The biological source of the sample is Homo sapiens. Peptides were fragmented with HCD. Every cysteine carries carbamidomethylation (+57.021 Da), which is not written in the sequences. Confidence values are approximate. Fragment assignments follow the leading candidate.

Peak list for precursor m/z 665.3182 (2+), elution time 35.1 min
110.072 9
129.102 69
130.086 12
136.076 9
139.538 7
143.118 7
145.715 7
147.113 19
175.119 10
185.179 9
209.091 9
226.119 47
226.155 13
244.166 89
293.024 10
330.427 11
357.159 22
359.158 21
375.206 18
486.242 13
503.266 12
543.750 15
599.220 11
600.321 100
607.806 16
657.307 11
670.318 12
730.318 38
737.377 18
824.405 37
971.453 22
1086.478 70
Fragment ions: y1 +K 147.11; y2 +P 244.17; y3 +M 375.21; y4 +Q 503.27; y5 +P 600.32; y6 +H 737.38; y7 +S 824.41; y8^2 +F 486.24; y9^2 +D 543.75; y10^2 +K 607.81; b3 +DKD 359.16; b6 +FSH 730.32; b9 +PQM 1086.48; y1-H2O 129.10; y1-NH3 130.09; y2-H2O 226.16; b2-H2O 226.12; internal-PQM 357.16; imm(H) 110.07
Top candidate: DKDFSHPQMPK (99%)
PTMs: none
Chemical formula: C58H88N16O18S
Intensity explained: 83%
Cleavages seen: 10 of 10
Organism: Homo sapiens
Observed mass: 1328.622 Da
Residues whose order the peaks leave open: none